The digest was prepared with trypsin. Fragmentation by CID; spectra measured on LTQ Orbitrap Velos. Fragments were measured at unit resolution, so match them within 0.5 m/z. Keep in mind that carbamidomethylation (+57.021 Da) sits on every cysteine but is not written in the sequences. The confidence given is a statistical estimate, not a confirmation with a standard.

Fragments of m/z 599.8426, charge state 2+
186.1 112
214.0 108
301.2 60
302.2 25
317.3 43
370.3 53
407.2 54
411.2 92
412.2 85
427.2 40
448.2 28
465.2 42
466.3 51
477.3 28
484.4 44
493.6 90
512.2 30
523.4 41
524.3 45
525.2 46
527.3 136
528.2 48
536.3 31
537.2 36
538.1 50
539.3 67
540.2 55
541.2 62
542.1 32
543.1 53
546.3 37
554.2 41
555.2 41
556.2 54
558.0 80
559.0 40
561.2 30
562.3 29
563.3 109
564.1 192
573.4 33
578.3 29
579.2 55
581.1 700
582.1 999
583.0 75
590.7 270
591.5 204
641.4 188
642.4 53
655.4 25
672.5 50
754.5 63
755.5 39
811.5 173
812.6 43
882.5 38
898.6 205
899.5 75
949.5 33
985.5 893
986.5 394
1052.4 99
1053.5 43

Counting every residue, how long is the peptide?
Peptide length = 12 residues.

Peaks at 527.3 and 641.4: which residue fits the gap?
A residue mass of 114.0, that of asparagine (N), matches the observed gap of 114.1.

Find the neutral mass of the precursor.
1197.671 Da = 2 × (m/z − 1.00728).

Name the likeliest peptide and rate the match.
NVSSGINPIGIK, 0.99

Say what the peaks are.
186.1 → a2
214.0 → b2
301.2 → b3
317.3 → y3
370.3 → b4-18
427.2 → b5-18
493.6 → y10^2
527.3 → y5
528.2 → y5 13C
541.2 → b6-17
590.7 → p-18^2
641.4 → y6
642.4 → y6 13C
672.5 → b7
754.5 → y7
755.5 → y7 13C
811.5 → y8
812.6 → y8 13C
882.5 → b9
898.6 → y9
899.5 → y9 13C
985.5 → y10
986.5 → y10 13C
1052.4 → b11
1053.5 → b11 13C

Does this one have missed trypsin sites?
None were missed.

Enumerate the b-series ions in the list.
b2, b3, b7, b9 and b11.

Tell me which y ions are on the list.
y3, y5, y6, y7, y8, y9 and y10.

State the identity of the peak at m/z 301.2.
m/z 301.2 = b3; the first 3 residues (NVS), charge 1+.